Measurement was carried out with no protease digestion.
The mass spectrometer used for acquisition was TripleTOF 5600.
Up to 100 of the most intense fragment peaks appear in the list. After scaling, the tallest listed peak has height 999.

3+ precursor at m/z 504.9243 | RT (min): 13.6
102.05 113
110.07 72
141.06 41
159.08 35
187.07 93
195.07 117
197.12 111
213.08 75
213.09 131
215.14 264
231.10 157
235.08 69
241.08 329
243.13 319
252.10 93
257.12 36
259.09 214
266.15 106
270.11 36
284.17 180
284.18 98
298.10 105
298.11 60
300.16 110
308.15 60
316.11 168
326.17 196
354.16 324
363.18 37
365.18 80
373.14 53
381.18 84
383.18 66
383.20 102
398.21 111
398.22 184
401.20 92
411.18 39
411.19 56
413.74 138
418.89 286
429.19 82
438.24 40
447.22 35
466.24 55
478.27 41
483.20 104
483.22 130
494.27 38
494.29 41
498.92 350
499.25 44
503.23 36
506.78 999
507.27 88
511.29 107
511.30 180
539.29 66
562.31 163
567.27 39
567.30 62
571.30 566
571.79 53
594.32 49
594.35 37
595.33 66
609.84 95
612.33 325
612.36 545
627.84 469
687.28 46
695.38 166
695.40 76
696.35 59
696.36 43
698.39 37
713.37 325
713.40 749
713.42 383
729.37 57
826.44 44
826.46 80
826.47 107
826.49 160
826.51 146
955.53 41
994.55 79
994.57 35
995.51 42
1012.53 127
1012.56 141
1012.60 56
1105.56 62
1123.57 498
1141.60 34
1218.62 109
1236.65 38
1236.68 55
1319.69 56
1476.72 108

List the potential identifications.
EELEGEITTLNHK (confidence 99%)

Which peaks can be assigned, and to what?
a1: 102.05
immonium H: 110.07
internal-IT: 215.14
a2: 231.10
b2-H2O: 241.08
internal-EL: 243.13
b2: 259.09
y2: 284.17
internal-LEG: 300.16
b3-H2O: 354.16
y3-NH3: 381.18
y3: 398.22
y7++: 413.74
y11+++: 418.89
internal-TLNH: 466.24
y8++: 478.27
b4-H2O: 483.20
y4-NH3: 494.27
precursor-H2O+++: 498.92
precursor-NH3+++: 499.25
y9++: 506.78
y9++ isotope: 507.27
y4: 511.30
y10-H2O++: 562.31
y10++: 571.30
y5-H2O: 594.32
y5-NH3: 595.33
y5: 612.36
y11++: 627.84
b6: 687.28
y6-H2O: 695.38
y6-NH3: 696.36
y6: 713.40
y7: 826.47
y8: 955.53
y9-H2O: 994.55
y9-NH3: 995.51
y9: 1012.53
y10-H2O: 1123.57
y10: 1141.60
y11-H2O: 1236.65